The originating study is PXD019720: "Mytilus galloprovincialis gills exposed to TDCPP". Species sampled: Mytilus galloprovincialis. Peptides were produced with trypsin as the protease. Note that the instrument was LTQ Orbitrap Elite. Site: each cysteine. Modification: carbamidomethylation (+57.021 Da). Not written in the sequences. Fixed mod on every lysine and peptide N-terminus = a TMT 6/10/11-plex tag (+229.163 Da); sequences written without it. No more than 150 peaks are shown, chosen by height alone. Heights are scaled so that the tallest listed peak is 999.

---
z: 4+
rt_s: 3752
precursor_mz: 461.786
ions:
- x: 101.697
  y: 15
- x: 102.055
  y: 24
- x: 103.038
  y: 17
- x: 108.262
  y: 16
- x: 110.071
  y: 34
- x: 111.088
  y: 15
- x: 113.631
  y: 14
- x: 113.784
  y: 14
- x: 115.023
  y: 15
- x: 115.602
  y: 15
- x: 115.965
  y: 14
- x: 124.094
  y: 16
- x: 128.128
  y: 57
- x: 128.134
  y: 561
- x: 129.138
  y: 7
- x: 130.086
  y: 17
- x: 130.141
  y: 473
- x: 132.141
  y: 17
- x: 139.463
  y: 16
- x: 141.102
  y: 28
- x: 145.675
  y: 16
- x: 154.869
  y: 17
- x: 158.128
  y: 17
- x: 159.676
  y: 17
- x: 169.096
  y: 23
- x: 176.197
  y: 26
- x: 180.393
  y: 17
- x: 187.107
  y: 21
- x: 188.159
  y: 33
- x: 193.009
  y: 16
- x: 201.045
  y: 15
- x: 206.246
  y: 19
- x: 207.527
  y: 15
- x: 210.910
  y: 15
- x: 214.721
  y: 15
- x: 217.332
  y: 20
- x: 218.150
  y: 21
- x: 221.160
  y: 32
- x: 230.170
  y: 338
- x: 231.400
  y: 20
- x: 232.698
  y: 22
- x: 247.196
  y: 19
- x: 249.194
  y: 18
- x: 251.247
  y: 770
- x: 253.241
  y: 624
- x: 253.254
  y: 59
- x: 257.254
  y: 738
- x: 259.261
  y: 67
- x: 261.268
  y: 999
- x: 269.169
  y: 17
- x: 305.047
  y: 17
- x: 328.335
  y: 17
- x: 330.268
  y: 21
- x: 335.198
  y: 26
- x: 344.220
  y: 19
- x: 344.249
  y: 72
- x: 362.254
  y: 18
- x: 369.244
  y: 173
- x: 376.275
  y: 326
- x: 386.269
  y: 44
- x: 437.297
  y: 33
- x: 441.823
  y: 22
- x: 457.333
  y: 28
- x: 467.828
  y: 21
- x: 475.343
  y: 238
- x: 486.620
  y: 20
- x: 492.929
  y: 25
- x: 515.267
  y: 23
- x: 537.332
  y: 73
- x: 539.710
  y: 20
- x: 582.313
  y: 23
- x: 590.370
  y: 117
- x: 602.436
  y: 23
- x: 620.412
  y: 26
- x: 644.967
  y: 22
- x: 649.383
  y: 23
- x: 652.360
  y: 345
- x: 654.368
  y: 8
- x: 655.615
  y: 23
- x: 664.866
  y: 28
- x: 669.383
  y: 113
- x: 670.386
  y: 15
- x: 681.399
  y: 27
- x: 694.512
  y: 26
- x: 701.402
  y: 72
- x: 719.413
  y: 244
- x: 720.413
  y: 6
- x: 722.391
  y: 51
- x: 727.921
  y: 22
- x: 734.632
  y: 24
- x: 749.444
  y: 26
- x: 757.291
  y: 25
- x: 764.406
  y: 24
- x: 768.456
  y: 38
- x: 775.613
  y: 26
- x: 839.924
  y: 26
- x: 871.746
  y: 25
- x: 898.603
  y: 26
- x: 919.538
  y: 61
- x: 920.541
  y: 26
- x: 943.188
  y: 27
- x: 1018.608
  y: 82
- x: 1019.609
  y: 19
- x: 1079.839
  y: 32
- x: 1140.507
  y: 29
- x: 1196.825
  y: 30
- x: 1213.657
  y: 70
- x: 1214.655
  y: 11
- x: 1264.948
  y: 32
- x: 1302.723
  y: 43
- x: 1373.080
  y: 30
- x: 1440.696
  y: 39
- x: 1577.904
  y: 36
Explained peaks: 376.275 is y1; 475.343 is y2; 590.370 is y3; 719.413 is y4; 681.399 is y8++; 386.269 is b1; 669.383 is b4; 335.198 is b4++; 768.456 is b5; 457.333 is y2-H2O; 701.402 is y4-H2O; 537.332 is b3-NH3; 269.169 is b3-NH3++; 652.360 is b4-NH3; 102.055 is immonium E; 230.170 is cleaved tag; 128.128 is reporter; 128.134 is reporter; 129.138 is reporter; 130.141 is reporter; 670.386 is b4 iso1; 720.413 is y4 iso1
What it could be:
* RPADVKEDVK	99%
Modified residues: only the fixed ones; Explained intensity: 37%; Protein match: Adducin (MGAL_10B092214, A0A8B6HF54); Protein positions: 33-42; Observed mass: 1843.115 Da; Residues whose order the peaks leave open: A3-D4